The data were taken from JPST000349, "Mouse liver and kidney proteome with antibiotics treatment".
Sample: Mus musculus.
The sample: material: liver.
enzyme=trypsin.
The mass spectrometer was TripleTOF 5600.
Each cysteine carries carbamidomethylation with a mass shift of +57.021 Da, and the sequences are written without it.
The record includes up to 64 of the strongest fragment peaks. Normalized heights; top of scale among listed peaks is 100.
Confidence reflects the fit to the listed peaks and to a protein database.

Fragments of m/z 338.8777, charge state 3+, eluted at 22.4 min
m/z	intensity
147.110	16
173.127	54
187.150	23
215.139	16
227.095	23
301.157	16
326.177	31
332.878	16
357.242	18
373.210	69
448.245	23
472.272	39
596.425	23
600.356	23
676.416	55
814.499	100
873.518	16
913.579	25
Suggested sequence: TVTIKVPEK, firm
Calculated monoisotopic mass: 1013.6121 Da
Error: -0.8 ppm
Matched intensity: 57%
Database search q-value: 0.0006
Protein's organism: Mus musculus
Measured neutral mass: 1013.611 Da
Residues whose order the peaks leave open: T3-K5, P7-E8
Peak annotations: 147.11 is y1, 173.13 is a2, 215.14 is TI internal, 332.88 is precursor-18^3, 373.21 is y3, 472.27 is y4, 814.50 is y7, 913.58 is y8